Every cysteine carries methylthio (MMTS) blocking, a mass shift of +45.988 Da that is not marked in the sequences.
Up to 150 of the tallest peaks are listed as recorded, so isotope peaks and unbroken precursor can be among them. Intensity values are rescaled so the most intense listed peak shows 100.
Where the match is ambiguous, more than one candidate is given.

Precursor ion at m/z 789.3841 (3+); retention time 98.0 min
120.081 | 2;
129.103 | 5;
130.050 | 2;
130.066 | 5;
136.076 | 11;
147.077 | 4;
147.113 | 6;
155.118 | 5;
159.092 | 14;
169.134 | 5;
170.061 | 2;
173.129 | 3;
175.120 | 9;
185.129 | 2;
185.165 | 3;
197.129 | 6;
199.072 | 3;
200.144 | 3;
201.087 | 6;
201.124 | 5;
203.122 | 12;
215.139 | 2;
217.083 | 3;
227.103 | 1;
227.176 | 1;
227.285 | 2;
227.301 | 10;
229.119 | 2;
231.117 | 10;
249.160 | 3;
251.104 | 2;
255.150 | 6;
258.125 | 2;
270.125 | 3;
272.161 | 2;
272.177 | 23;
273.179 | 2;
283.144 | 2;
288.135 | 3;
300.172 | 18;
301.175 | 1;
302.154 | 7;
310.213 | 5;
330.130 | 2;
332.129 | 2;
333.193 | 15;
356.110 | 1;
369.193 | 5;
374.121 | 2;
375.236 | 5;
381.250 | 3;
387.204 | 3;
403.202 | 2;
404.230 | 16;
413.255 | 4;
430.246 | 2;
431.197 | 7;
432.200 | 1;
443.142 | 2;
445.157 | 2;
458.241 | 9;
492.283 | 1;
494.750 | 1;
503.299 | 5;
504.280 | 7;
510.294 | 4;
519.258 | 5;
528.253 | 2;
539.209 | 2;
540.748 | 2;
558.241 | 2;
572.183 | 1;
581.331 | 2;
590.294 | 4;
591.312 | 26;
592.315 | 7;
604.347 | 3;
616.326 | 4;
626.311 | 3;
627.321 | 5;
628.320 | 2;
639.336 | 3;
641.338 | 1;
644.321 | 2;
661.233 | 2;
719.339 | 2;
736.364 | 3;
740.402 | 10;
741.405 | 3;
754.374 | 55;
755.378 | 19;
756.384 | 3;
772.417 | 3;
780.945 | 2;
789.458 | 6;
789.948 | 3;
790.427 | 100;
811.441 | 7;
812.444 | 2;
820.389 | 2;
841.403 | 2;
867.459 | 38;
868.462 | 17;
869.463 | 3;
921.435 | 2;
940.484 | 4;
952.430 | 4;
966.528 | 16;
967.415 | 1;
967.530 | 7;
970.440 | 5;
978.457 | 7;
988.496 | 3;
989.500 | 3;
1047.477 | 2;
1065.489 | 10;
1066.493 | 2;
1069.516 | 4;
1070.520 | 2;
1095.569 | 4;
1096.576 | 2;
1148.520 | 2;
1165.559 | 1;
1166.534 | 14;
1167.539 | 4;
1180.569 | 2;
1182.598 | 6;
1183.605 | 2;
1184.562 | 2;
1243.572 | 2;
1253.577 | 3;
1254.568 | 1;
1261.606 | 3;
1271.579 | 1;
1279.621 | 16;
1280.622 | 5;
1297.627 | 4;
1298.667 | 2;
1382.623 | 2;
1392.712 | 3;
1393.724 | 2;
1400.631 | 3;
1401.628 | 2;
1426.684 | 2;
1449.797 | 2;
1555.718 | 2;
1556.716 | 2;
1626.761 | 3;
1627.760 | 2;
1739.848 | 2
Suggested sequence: VMAEPVLAEEDSEVLYSETVR
Posterior probability: 99%
Other contenders: none found
PTMs: none
Bonds covered: 18 of 20
Protein match: Protein REDUCED CHLOROPLAST COVERAGE 1 (REC1, F4HS99)
Organism: Arabidopsis thaliana
Stretches of unproven order: V1-M2, T19-V20
Interpreted peaks:
136.076,immonium Y
169.134,int PV-CO
173.129,int TV-CO
175.120,y1
185.129,int LA
197.129,int PV
199.072,int SE-H2O
201.087,int AE
201.124,int TV
203.122,a2
217.083,int SE
227.103,int EP
229.119,int EV
231.117,b2
251.104,int YS
302.154,b3
310.213,int PVL
330.130,int AEE
332.129,int MAE
356.110,int EED-H2O
374.121,int EED
375.236,y3
381.250,int PVLA
403.202,a4
431.197,b4
432.200,b4 isotope
445.157,int AEED
504.280,y4
510.294,int PVLAE
528.253,b5
591.312,y5
592.315,y5 isotope
627.321,b6
628.320,b6 isotope
639.336,int PVLAEE
736.364,y6-H2O
740.402,b7
741.405,b7 isotope
754.374,y6
755.378,y6 isotope
756.384,y6 2nd isotope
811.441,b8
812.444,b8 isotope
867.459,y7
868.462,y7 isotope
869.463,y7 2nd isotope
940.484,b9
966.528,y8
967.530,y8 isotope
1095.569,y9
1096.576,y9 isotope
1166.534,b11-H2O
1167.539,b11-H2O isotope
1182.598,y10
1183.605,y10 isotope
1184.562,b11
1253.577,b12-H2O
1271.579,b12
1279.621,y11-H2O
1280.622,y11-H2O isotope
1297.627,y11
1382.623,b13-H2O
1400.631,b13
1401.628,b13 isotope
1426.684,y12
1555.718,y13
1556.716,y13 isotope
1626.761,y14
1627.760,y14 isotope
1739.848,y15

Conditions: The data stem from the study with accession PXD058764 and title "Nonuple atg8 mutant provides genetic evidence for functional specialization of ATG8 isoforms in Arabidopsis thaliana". The analysed material came from Arabidopsis thaliana. Experimental condition: strain: Col-0; material: seedlings, 7-day-old; extract: streptavidin pull-down of biotinylated proteins, on-bead trypsin digest. Proteins were digested with trypsin. Fragmentation was carried out by HCD, with Orbitrap Exploris 480 as the instrument.